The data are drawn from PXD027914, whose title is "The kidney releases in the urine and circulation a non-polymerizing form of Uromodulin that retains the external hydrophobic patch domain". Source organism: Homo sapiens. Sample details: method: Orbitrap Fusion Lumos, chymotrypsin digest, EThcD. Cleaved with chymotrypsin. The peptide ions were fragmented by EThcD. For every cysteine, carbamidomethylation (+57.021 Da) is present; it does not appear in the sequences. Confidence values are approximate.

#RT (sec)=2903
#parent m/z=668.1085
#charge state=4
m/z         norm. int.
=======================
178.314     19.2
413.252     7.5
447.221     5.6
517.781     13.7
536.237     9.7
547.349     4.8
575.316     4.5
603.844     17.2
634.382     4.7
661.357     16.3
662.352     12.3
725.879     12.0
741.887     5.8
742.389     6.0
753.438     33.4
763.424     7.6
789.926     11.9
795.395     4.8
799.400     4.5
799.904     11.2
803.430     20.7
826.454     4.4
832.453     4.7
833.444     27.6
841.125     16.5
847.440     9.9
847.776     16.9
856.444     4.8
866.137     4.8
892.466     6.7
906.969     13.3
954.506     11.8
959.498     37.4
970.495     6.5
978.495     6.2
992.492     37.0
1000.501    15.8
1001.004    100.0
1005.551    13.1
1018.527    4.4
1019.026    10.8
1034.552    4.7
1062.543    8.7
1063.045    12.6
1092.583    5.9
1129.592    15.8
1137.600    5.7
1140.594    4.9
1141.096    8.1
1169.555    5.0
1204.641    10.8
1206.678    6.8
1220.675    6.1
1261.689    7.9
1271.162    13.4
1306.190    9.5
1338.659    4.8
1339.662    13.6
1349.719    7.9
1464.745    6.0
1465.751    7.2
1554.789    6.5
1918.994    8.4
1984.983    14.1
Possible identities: {"LQPGSPRKPPMDEKSLEESRKIF": 0.99}
Modifications: none
Molecular formula: C117H193N33O36S
Calculated monoisotopic mass: 2668.4007 Da
Protein's organism: Homo sapiens
Neutral mass: 2668.405 Da
Residues whose order the peaks leave open: Q2-G4, S5-R7, K8-M11
Ion assignments:
* 1137.600 = y19 2+
* 547.349 = z4
* 634.382 = z5
* 763.424 = z6
* 892.466 = z7
* 1005.551 = z8
* 1092.583 = z9
* 1220.675 = z10
* 1349.719 = z11
* 1464.745 = z12
* 959.498 = z16 2+
* 1129.592 = z19 2+
* 847.440 = z22 3+
* 413.252 = c4
* 753.438 = c7
* 1206.678 = c11
* 603.844 = c11 2+
* 661.357 = c12 2+
* 725.879 = c13 2+
* 789.926 = c14 2+
* 833.444 = c15 2+
* 954.506 = c17 2+
* 1019.026 = c18 2+
* 1062.543 = c19 2+
* 1140.594 = c20 2+
* 1204.641 = c21 2+
* 803.430 = c21 3+
* 841.125 = c22 3+
* 1465.751 = z12+H
* 1918.994 = z16+H
* 847.776 = z22 3+ iso1
* 1063.045 = c19 2+ iso1
* 1141.096 = c20 2+ iso1